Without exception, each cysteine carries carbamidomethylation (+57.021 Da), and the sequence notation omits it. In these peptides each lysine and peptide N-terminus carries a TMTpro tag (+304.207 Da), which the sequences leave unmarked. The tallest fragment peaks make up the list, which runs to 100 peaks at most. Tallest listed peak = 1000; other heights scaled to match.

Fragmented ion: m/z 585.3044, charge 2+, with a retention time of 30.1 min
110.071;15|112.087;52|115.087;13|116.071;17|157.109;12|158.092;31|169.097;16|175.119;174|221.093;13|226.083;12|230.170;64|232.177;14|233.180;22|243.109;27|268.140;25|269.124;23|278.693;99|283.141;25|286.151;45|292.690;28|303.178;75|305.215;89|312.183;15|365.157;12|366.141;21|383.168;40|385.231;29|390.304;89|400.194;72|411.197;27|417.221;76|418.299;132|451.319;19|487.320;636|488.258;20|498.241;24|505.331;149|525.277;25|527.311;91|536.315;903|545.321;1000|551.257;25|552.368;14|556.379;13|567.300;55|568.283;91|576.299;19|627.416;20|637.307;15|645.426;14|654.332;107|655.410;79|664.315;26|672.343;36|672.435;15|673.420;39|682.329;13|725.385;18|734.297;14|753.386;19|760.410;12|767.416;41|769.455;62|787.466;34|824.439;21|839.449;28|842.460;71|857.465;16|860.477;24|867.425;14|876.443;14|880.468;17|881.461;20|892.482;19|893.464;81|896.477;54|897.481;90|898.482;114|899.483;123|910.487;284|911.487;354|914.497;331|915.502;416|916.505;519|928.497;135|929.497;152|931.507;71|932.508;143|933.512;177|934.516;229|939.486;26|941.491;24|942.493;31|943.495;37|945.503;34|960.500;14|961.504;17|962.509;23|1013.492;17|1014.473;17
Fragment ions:
imm R-NH3	112.087
y1-H2O	157.109
y1-NH3	158.092
y1	175.119
internal PAN	283.141
y2-NH3	286.151
y2	303.178
intact tag	305.215
a1	390.304
y3-NH3	400.194
internal PANQ	411.197
y3	417.221
b1	418.299
b2-H3PO4	487.320
y4	488.258
precursor-H3PO4++	536.315
y5-NH3	568.283
precursor-H2O++	576.299
y6-H3PO4	654.332
b4-H3PO4	655.410
y6-H2O	734.297
b4	753.386
b5-H3PO4	769.455
b5	867.425
Best candidate: LS[Phospho]PANQR - 0.99
Mods: phosphorylation on S2; Elemental formula: C40[13C]7H82N13[15N]2O17P; Error: +1.4 ppm; Bond coverage: 5 of 6; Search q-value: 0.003; Organism: Homo sapiens; Order not shown by the fragments: S2-P3

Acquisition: The sample is from Homo sapiens. Experimental condition: strain: HEC-50B; material: cells; time: 12 days culture; extract: phosphopeptides (Fe-NTA enrichment); mixed conditions: wild type and MAPK14 knockout, 2D monolayer and 3D spheroid; fraction: 3. Cleavage enzyme: trypsin. The peptide ions were fragmented by HCD; the mass spectrometer was Orbitrap Exploris 480.